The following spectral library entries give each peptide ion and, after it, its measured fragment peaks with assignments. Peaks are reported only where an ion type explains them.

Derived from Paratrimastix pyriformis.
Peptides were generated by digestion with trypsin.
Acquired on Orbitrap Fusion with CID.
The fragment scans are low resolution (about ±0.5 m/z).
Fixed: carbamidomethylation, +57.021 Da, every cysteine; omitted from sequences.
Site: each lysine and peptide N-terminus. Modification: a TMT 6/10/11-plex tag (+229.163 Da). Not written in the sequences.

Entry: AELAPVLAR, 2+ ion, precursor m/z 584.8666
(175.13; 19) y1+
(229.16; 6) y2-NH3+
(273.24; 12) a1+
(301.28; 22) b1+
(342.25; 16) y3-NH3+
(359.18; 7) y3+
(402.30; 16) a2+
(430.29; 70) b2+
(515.33; 11) a3+
(538.43; 13) y5-NH3+
(543.35; 46) b3+
(555.37; 36) y5+
(575.81; 48) precursor-H2O++
(614.36; 100) b4+
(615.29; 8) b4+ iso1
(626.40; 45) y6+
(711.34; 9) b5+
(739.57; 86) y7+
(782.55; 9) a6+
(810.51; 91) b6+
(868.57; 54) y8+
(923.58; 47) b7+
(994.75; 52) b8+
Confidence: almost certain

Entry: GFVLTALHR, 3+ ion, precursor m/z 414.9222
(175.09; 7) y1+
(248.82; 11) y4++
(299.27; 25) y5++
(312.21; 15) y2+
(323.67; 7) b4++
(355.78; 10) y6++
(365.26; 17) b5-H2O++
(374.29; 15) b5++
(400.86; 24) b6-H2O++
(409.03; 100) precursor-H2O+++
(425.34; 30) y3+
(434.26; 7) b2+
(496.32; 30) y4+
(533.35; 45) b3+
(534.25; 7) b3+ iso1
(534.98; 10) b8++
(597.32; 44) y5+
(646.34; 29) b4+
Confidence: almost certain

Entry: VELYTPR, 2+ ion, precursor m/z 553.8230
(175.22; 6) y1+
(255.23; 29) y2-NH3+
(272.21; 11) y2+
(301.32; 11) a1+
(329.30; 18) b1+
(356.25; 3) y3-NH3+
(430.28; 5) a2+
(458.24; 48) b2+
(536.33; 14) y4+
(544.78; 100) precursor-H2O++
(571.37; 19) b3+
(649.34; 44) y5+
(734.34; 37) b4+
(760.56; 3) y6-H2O+
(778.42; 38) y6+
(807.57; 6) a5+
(817.48; 12) b5-H2O+
(835.50; 64) b5+
(932.51; 7) b6+
Confidence: almost certain

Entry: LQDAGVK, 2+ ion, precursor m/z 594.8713
(315.34; 8) a1+
(343.30; 18) b1+
(376.32; 23) y1+
(471.27; 12) b2+
(475.34; 6) y2+
(532.34; 14) y3+
(586.29; 100) b3+
(587.37; 6) b3+ iso1
(603.38; 73) y4+
(604.54; 4) y4+ iso1
(657.34; 9) b4+
(700.45; 2) y5-H2O+
(714.33; 7) b5+
(718.44; 15) y5+
(785.46; 3) a6+
(813.49; 16) b6+
(828.45; 3) y6-H2O+
(829.41; 7) y6-NH3+
(846.60; 24) y6+
Confidence: almost certain

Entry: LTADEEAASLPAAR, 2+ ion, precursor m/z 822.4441
(315.39; 11) a1+
(343.32; 22) b1+
(397.24; 14) y4-NH3+
(414.26; 21) y4+
(444.46; 20) b2+
(515.46; 15) b3+
(614.35; 13) y6+
(630.36; 99) b4+
(685.32; 16) y7+
(756.44; 42) y8+
(759.45; 21) b5+
(813.42; 52) precursor-H2O++
(885.59; 25) y9+
(888.50; 36) b6+
(959.53; 20) b7+
(1014.67; 100) y10+
(1030.63; 20) b8+
(1099.65; 18) b9-H2O+
(1117.78; 22) b9+
(1129.70; 26) y11+
(1200.69; 25) y12+
(1212.68; 39) b10-H2O+
(1230.73; 18) b10+
(1301.86; 74) y13+
(1469.93; 9) b13+
Confidence: almost certain